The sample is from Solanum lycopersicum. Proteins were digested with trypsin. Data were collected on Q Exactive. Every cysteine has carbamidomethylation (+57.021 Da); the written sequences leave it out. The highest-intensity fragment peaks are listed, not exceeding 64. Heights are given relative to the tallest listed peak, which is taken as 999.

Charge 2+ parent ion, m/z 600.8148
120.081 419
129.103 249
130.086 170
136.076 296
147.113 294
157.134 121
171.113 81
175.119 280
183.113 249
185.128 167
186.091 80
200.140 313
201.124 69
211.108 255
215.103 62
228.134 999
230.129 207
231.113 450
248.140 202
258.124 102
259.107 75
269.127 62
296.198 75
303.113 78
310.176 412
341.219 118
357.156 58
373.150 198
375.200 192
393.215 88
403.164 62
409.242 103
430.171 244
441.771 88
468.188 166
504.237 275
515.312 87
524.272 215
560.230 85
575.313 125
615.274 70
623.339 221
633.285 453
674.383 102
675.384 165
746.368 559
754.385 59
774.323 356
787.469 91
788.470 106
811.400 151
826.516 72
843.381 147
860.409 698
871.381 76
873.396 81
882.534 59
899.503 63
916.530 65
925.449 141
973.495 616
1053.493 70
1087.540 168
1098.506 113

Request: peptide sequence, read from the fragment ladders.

Precursor neutral mass is 1199.615 Da (m/z 600.8148, charge state 2+).

y series (read from the C-terminus; start 19.018, water plus a proton):
y1 175.119: +156.101 = R
y3 375.200: +200.081 = a gap that could be A + E
y4 504.237: +129.037 = E
y5 633.285: +129.048 = E
y6 746.368: +113.083 = L/I
y7 860.409: +114.041 = N
y8 973.495: +113.086 = L/I
y9 1087.540: +114.045 = N
Final y -> MH+: 113.08 = L/I

b ladder (N-terminus first), start = proton (1.007):
b2 228.134: +227.127 = a gap that could be A + R, or L/I + N, or Q + V
b3 341.219: +113.085 = L/I

So far the sequence reads LNLNLEE<gap 200.081>R, with masses in place of the unread parts. Leu and Ile weigh the same, so both are written L.

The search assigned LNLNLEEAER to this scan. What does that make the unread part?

AE weighs 200.080, for the gap of 200.081.
The peptide's calculated mass is 1199.615 Da.

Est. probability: 0.99
Fragment matches: 175.119 y1, 375.200 y3, 504.237 y4, 633.285 y5, 746.368 y6, 860.409 y7, 973.495 y8, 1087.540 y9, 228.134 b2, 341.219 b3, 615.274 y5-18, 843.381 y7-17, 211.108 b2-17, 200.140 a2